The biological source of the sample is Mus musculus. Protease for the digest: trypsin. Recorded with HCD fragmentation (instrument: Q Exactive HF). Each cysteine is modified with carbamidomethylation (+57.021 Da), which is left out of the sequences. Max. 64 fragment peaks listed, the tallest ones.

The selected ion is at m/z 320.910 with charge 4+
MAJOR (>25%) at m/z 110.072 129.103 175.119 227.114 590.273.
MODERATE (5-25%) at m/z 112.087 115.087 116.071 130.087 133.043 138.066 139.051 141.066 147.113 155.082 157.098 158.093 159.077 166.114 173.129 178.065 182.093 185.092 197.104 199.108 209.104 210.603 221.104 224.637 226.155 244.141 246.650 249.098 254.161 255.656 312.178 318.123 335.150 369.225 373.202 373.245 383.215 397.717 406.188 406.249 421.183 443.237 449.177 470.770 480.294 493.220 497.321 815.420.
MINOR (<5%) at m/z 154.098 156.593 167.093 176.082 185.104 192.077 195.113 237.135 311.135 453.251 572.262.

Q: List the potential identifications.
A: QAEHPKPSACR (99%)

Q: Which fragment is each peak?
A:
110.072,immonium H
112.087,immonium R-NH3
133.043,immonium C(cam)
158.093,y1-NH3+
175.119,y1+
182.093,b2-H2O+
311.135,b3-H2O+
318.123,y2-NH3+
335.150,y2+
406.188,y3+
449.177,b4-NH3+
493.220,y4+
572.262,y5-H2O+
590.273,y5+
815.420,y7+

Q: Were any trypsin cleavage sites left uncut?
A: Missed cleavages: none.

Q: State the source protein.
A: Cyclin-dependent kinase inhibitor 1B (Cdkn1b, P46414), residues 20 to 30.